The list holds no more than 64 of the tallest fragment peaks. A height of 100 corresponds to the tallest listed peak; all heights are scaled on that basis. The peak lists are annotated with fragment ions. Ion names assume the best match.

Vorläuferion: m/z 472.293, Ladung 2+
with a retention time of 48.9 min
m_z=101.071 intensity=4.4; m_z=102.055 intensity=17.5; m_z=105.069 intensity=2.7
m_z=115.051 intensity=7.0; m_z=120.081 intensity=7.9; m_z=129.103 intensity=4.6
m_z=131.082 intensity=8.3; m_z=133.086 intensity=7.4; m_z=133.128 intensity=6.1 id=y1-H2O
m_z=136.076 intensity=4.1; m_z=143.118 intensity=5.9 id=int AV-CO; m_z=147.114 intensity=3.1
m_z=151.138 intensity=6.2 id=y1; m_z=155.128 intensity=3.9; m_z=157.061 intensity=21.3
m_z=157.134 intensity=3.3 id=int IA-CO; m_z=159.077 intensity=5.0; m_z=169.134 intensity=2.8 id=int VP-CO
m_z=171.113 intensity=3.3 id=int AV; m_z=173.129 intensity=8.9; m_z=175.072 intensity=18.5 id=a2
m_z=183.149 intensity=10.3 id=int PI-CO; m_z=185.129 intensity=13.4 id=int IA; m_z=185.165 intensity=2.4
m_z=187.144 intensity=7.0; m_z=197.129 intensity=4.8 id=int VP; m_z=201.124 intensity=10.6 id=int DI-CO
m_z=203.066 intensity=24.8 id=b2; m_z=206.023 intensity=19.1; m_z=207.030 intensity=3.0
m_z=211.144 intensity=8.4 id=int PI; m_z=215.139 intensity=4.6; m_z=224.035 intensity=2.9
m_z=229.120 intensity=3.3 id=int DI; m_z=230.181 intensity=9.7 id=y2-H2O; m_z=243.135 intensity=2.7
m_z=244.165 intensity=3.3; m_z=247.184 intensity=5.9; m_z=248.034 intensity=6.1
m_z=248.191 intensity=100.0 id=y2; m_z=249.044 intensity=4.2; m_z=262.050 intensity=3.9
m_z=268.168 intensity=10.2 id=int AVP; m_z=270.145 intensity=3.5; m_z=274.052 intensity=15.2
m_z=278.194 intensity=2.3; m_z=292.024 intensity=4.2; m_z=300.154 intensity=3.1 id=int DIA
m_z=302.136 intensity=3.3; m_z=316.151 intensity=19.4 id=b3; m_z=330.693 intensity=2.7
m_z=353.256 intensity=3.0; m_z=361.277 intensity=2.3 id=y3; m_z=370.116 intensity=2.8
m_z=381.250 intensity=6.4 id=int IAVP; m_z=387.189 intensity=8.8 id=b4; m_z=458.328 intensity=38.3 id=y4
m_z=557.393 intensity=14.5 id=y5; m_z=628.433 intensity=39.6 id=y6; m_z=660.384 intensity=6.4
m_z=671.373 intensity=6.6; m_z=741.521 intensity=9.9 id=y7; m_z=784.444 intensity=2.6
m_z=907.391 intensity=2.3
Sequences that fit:
  SDIAVPIPK[Label:2H(4)], probability 0.99
Mods: a SILAC label on K9
Explained intensity: 63%
Bond coverage: 7 of 8
From protein: Quinone oxidoreductase (CRYZ, Q08257)
Neutral mass: 942.571 Da

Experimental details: Material from Homo sapiens was analysed. Recorded for this sample: strain: HAP1; material: cells; dose: 5 µM; time: 4 hours; extract: diGly (ubiquitin remnant) peptide enrichment. The digest was prepared with trypsin. For these measurements the instrument was Q Exactive Plus and fragmentation was done by HCD.